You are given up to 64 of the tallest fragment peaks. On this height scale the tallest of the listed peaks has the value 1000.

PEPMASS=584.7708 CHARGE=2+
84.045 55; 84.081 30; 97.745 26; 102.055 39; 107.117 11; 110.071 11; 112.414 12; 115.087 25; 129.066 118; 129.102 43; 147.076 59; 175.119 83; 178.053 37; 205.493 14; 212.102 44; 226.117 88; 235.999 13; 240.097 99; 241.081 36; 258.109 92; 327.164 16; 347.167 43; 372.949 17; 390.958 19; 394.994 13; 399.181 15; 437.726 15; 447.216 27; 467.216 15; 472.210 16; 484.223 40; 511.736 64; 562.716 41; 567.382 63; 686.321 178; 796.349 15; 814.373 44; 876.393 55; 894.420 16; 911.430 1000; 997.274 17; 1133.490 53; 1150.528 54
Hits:
1) EQPQTTHGDR - confident, 99%
Precursor error: +0.2 ppm
From protein: Peptidase family M1 (SAMN05444388_101750, A0A1M5H924)
Protein positions: 443-452
Measured neutral mass: 1167.527 Da
Fragment matches: 84.045: imm. E-H2O | 102.055: a1 | 110.071: imm. H | 175.119: y1 | 226.117: int. QP | 240.097: b2-H2O | 241.081: b2-NH3 | 258.109: b2 | 327.164: a3 | 347.167: y3 | 399.181: y7-NH3^2 | 447.216: y8-H2O^2 | 484.223: y4 | 511.736: y9-NH3^2 | 686.321: y6 | 814.373: y7 | 911.430: y8

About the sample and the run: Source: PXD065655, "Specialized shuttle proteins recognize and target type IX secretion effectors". Sample organism: Flavobacterium johnsoniae. The proteins had been digested by trypsin. The experiment used Q Exactive Plus as its mass spectrometer. Where isotope peaks gave a fragment's charge, it was converted to its singly charged m/z.